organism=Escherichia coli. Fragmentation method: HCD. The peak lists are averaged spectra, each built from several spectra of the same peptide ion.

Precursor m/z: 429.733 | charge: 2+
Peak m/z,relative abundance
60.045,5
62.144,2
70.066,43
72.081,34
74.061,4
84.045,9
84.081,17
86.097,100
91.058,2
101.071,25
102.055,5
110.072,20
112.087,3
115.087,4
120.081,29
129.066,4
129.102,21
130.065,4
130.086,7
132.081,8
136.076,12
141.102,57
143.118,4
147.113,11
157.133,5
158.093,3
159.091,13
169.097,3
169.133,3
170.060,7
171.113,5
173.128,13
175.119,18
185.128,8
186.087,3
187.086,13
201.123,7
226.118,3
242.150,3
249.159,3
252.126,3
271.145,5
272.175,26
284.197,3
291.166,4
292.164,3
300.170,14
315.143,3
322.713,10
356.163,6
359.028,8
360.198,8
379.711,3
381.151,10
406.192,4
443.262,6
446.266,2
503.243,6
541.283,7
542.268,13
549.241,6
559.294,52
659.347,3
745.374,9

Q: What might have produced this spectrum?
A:
1) LWQAGQR [98%]

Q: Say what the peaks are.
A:
86.097	immonium L/I
559.294	y5
272.175	a2
101.071	immonium Q
175.119	y1
300.170	b2
542.268	y5-NH3
159.091	immonium W
84.045	immonium Q-NH3
745.374	y6
360.198	y3
112.087	immonium R-NH3
158.093	y1-NH3

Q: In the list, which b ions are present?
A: b2.

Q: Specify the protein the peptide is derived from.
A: Cellulose synthase operon protein C (bcsC, P37650), residues 505 to 511; number of other genes with the same peptide: 1.

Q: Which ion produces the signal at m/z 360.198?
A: For m/z 360.198, the assignment is y3: the last 3 residues (GQR), charge 1+.

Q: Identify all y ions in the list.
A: y1, y3, y5 and y6.